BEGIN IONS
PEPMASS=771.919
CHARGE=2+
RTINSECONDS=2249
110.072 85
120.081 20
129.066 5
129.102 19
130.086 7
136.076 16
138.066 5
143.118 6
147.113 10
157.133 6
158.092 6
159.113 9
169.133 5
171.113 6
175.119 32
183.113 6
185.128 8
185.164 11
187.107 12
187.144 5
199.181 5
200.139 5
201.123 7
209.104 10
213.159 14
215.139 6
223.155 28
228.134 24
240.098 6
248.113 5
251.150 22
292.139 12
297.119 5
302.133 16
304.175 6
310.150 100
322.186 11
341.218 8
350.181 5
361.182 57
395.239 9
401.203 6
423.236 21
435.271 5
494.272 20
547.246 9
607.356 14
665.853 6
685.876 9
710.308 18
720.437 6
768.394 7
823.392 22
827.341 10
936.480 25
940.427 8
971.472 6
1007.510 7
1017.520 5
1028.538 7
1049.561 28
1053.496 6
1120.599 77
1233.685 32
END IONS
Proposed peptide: TAHIALLLYADGER (confident, 99%)
Elemental formula: C69H111N19O21
Theoretical neutral mass: 1541.8202 Da
Cleavages seen: 10 of 13
Neutral mass: 1541.823 Da
Order not fixed by the main ion series: T1-A2, A10-D11, G12-E13
Assigned peaks: 310.150: b3; 110.072: immonium H; 1120.599: y10; 361.182: y3; 175.119: y1; 1233.685: y11; 1049.561: y9; 223.155: int(HI-CO); 936.480: y8; 251.150: int(HI); 823.392: y7; 423.236: b4; 494.272: b5; 710.308: y6; 136.076: immonium Y; 607.356: b6; 292.139: b3-H2O; 322.186: int(AHI); 209.104: int(AH); 547.246: y5; 685.876: y12 2+; 395.239: a4; 185.128: int(IA); 157.133: int(IA-CO); 720.437: b7; 158.092: y1-NH3; 435.271: int(HIAL)

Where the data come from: Cleaved with trypsin. MS instrument: Q Exactive.